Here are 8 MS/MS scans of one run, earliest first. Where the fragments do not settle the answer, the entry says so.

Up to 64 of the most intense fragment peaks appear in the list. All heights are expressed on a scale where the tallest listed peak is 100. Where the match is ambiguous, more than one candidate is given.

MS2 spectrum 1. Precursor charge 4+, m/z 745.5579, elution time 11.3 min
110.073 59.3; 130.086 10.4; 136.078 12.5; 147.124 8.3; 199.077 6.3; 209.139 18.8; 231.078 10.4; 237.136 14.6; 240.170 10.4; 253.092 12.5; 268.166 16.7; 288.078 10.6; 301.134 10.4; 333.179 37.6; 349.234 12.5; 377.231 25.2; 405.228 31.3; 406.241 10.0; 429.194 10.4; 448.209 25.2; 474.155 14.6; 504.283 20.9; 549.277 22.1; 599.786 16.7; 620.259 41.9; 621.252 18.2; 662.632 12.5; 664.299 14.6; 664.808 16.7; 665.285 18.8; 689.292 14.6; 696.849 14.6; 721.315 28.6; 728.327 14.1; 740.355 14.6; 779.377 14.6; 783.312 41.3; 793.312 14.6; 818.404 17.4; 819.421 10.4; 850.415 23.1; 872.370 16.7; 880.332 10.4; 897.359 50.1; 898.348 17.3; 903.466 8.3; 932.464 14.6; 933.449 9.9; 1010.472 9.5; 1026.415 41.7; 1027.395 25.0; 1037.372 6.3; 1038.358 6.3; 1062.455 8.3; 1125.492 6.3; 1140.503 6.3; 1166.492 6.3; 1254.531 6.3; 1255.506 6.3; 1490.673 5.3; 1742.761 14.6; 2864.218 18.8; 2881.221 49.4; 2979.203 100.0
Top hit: S(+79.97)VVHVQADNHEEYHDLENYGDDGEK 0.99
Precursor mass error: +1.1 ppm
Explained intensity: 44%
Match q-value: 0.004
Residues the ladder does not order: S1-V5, Q6-H14, D15-L16, G20-D21, G23-K25
Fragment assignments:
110.073  immonium H
130.086  y1-17
136.078  immonium Y
237.136  int(VH)
268.166  b3-98
301.134  int(YH)
333.179  y3
405.228  b4-98
448.209  y4
599.786  b11-98(2+)
620.259  y6
664.299  b12-98(2+)
783.312  y7
793.312  y20(3+)
818.404  b8-98
880.332  y8-17
897.359  y8
898.348  y15-17(2+)
932.464  b9-98
1026.415  y9
1254.531  y11
1490.673  b13-98
1742.761  b15-98

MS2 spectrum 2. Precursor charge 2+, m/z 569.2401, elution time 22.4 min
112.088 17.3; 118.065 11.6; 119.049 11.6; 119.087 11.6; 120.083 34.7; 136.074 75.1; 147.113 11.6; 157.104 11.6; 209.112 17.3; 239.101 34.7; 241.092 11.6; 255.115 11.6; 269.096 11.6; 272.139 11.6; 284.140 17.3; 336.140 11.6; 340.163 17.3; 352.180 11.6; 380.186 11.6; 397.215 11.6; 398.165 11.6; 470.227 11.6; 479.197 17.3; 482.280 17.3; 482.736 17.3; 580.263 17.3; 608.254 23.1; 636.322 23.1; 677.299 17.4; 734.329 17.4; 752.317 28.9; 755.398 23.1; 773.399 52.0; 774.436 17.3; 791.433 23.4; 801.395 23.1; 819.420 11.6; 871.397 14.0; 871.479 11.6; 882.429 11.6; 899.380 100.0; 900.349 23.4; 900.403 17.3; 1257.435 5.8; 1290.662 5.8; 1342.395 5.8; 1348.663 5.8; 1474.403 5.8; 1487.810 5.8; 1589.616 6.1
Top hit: RNS(+79.97)GLSGFYG 0.80; RNSGLS(+79.97)GFYG 0.10
These differ only in where the modification sits.
Fragment assignments (top candidate):
112.088  immonium R-17
120.083  immonium F
136.074  immonium Y
239.101  y2
482.736  b9-98(2+)
580.263  a5
608.254  b5
752.317  b7
801.395  b8-98
899.380  b8

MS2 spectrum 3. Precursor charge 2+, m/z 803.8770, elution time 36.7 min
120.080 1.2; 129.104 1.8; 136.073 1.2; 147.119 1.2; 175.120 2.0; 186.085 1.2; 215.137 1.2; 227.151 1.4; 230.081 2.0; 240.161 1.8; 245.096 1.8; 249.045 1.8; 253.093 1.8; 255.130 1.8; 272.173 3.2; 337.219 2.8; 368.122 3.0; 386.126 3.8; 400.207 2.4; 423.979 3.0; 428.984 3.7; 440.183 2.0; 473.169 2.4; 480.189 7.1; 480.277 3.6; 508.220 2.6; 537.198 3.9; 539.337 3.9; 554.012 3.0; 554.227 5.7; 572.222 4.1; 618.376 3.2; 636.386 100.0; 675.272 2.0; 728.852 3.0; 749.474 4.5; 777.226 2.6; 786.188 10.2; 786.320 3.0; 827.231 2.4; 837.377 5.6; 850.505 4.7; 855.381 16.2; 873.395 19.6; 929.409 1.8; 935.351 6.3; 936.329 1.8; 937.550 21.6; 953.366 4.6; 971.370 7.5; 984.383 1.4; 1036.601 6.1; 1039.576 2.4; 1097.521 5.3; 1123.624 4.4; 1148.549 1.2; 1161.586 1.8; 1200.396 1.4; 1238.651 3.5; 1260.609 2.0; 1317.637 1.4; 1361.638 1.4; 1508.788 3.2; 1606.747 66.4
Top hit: GGSSDS(+79.97)VSTIPPGLPR 0.55; GGSS(+79.97)DSVSTIPPGLPR 0.30; GGS(+79.97)SDSVSTIPPGLPR 0.10
These differ only in where the modification sits.
Fragment assignments (top candidate):
175.120  y1
272.173  y2
386.126  b5-18
473.169  b6-98
539.337  y5
572.222  b7-98
636.386  y6
749.474  y7
850.505  y8
873.395  b10-98
937.550  y9
953.366  b10-18
971.370  b10
1036.601  y10
1606.747  precursor

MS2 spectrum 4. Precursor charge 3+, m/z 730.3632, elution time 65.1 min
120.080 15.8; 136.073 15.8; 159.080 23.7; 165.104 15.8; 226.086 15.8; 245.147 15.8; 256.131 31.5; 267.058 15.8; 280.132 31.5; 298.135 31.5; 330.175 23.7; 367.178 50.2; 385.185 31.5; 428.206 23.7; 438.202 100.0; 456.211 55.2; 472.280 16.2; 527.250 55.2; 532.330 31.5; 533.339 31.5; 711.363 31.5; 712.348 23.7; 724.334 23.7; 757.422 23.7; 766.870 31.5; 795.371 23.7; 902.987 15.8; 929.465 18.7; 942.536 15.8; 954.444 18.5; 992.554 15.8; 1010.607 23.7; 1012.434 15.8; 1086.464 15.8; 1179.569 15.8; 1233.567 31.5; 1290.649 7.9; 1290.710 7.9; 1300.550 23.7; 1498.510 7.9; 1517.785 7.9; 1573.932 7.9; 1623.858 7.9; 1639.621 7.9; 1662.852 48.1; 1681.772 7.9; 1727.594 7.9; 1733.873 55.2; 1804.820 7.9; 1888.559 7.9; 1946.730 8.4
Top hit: (-17.03)-QSVSAALQNQAPSS(+79.97)PKPFLR 0.65; (-17.03)-QSVSAALQNQAPS(+79.97)SPKPFLR 0.25
These differ only in where the modification sits.
Fragment assignments (top candidate):
120.080  immonium F
256.131  int(APS)
280.132  b3-18
298.135  b3
438.202  b5-18
456.211  b5
527.250  b6
532.330  y4
711.363  y12(2+)
766.870  y13-17(2+)
1179.569  y10
1290.649  y11-17
1662.852  y14
1733.873  y15

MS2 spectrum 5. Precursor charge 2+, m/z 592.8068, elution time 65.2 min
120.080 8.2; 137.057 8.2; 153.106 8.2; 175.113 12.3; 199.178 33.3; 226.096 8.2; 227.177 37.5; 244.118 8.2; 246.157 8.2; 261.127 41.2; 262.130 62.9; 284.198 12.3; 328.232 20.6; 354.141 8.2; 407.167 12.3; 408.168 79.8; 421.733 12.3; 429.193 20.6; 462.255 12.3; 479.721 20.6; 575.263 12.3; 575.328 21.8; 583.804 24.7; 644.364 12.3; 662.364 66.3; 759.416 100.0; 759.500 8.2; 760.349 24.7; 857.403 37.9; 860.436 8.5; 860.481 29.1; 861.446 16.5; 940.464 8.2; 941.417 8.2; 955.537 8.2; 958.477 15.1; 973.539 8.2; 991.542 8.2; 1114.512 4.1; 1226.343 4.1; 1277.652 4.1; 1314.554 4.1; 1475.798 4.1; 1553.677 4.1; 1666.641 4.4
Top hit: ILTPSIS(+79.97)FAR 0.98
Precursor mass error: -1.0 ppm
Explained intensity: 52%
Residues the ladder does not order: S5-F8, A9-R10
Fragment assignments:
120.080  immonium F
199.178  a2
227.177  b2
246.157  y2
429.193  y7(2+)
462.255  y4-98
479.721  y8(2+)
575.328  y5-98
583.804  precursor-18(2+)
662.364  y6-98
759.416  y7-98
760.349  y6
857.403  y7
860.481  y8-98
941.417  y8-17
973.539  y9-98

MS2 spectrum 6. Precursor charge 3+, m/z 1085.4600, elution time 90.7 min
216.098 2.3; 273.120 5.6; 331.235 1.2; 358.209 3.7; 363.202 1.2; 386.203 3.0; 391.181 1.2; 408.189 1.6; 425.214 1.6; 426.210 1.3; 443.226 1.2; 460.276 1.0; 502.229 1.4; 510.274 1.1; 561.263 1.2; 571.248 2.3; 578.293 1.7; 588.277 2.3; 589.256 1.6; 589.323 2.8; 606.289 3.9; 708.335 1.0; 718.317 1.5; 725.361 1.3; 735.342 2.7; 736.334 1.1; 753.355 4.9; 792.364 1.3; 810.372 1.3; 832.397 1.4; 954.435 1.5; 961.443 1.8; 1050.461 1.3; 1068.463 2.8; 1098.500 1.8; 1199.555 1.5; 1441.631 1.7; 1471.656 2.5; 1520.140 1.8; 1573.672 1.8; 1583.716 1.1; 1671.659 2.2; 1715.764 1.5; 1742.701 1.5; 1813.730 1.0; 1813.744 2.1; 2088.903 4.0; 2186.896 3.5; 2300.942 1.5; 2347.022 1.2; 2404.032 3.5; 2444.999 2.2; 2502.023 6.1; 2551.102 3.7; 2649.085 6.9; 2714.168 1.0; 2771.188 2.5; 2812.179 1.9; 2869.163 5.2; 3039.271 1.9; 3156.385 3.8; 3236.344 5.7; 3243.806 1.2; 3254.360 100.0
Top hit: SQGLGYFGGSNPFEAATM(+15.99)GS(+79.97)THEQDEEALK 0.55; SQGLGYFGGSNPFEAAT(+79.97)M(+15.99)GSTHEQDEEALK 0.40
These differ only in where the modification sits.
Fragment assignments (top candidate):
216.098  b2
273.120  b3
331.235  y3
358.209  a4
386.203  b4
408.189  y7-17(2+)
425.214  b5-18
443.226  b5
460.276  y4
578.293  a6
588.277  b6-18
589.256  b6-17
589.323  y5
606.289  b6
725.361  a7
735.342  b7-18
736.334  b7-17
753.355  b7
792.364  b8-18
810.372  b8
832.397  y7
954.435  b10
961.443  y8
1050.461  b11-18
1068.463  b11
1098.500  y9
1199.555  y10
1441.631  b14
1520.140  y28(2+)
1573.672  y14-98
1583.716  b16
1671.659  y14
1715.764  y16-98
1742.701  y15
1813.730  y16
2088.903  y19-98
2186.896  y19
2300.942  y20
2347.022  y22-98
2404.032  y23-98
2444.999  y22
2502.023  y23
2551.102  y24-98
2649.085  y24
2714.168  y25-98
2771.188  y26-98
2812.179  y25
2869.163  y26
3039.271  y28
3254.360  precursor

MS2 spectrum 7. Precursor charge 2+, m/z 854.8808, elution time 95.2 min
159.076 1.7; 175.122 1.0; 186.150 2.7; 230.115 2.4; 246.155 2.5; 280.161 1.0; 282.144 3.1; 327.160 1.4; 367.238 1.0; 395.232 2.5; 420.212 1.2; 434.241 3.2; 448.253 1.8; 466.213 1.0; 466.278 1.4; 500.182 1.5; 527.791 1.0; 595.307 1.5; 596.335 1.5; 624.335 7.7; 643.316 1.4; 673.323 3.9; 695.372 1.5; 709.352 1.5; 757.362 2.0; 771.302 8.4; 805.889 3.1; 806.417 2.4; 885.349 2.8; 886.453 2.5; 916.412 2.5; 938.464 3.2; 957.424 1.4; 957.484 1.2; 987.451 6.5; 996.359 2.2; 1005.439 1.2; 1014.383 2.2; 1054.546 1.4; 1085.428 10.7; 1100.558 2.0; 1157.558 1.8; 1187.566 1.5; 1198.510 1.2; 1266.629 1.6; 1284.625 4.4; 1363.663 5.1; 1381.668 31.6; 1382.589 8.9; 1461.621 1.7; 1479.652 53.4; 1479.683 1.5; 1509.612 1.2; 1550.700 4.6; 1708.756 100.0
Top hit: SAAPPSIAENPSSS(+79.97)SAR 0.30; SAAPPSIAENPSSSS(+79.97)AR 0.25; SAAPPSIAENPSS(+79.97)SSAR 0.25; SAAPPSIAENPS(+79.97)SSSAR 0.20
These differ only in where the modification sits.
Fragment assignments (top candidate):
159.076  b2
230.115  b3
246.155  y2
282.144  int(PPS)
327.160  b4
395.232  int(PPSI)
500.182  y4
595.307  int(PPSIAE)
624.335  b7
673.323  y7-98
695.372  b8
771.302  y7
805.889  precursor-98(2+)
806.417  b9-18
885.349  y8
916.412  y9-98
938.464  b10
987.451  y10-98
996.359  y9-18
1014.383  y9
1085.428  y10
1187.566  y12-98
1198.510  y11
1284.625  y13-98
1381.668  y14-98
1382.589  y13
1461.621  y14-18
1479.652  y14
1550.700  y15
1708.756  precursor

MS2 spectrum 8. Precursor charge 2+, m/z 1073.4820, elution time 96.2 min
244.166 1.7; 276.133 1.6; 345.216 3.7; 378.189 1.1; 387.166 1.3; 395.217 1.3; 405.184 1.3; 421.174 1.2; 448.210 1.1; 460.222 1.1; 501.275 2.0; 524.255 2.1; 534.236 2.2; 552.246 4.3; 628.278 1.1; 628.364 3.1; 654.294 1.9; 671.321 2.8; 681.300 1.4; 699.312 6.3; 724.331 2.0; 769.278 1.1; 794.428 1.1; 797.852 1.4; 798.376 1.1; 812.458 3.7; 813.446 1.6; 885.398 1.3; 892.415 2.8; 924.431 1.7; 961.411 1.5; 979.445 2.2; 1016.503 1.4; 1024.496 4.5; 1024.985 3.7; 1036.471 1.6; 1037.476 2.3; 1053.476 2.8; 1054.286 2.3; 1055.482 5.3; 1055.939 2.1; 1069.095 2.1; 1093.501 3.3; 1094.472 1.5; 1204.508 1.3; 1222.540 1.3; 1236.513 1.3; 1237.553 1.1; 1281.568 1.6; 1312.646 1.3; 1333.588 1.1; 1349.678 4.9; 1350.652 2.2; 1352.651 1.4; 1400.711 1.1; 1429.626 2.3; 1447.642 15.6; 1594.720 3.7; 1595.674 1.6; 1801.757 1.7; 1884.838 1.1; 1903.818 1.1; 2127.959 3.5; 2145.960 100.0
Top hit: AGFFEFPQEGGSPS(+79.97)PSVTPK 0.50; AGFFEFPQEGGS(+79.97)PSPSVTPK 0.45
These differ only in where the modification sits.
Fragment assignments (top candidate):
244.166  y2
276.133  b3
345.216  y3
524.255  a5
534.236  b5-18
552.246  b5
628.364  y6
671.321  a6
681.300  b6-18
699.312  b6
724.331  y14(2+)
794.428  y8-98
797.852  y15(2+)
892.415  y8
924.431  b8
979.445  y9
1024.496  precursor-98(2+)
1036.471  y10
1053.476  b9
1093.501  y11
1204.508  y12-18
1222.540  y12
1236.513  b12-18
1333.588  b13-18
1349.678  y14-98
1429.626  y14-18
1447.642  y14
1594.720  y15
1801.757  b17
2145.960  precursor

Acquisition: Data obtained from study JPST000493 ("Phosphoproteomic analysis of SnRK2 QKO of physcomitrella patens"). The study looks for phosphoproteins that act downstream of SnRK2 protein kinases in abscisic acid (ABA) signalling in the moss Physcomitrella patens. Phosphoproteomes of a SnRK2 quadruple knockout mutant were measured by label-free LC-MS/MS, presumably alongside wild type. Experimental condition: organism: Physcomitrella patens. Cleavage enzyme: trypsin. Spectra were acquired on TripleTOF 5600.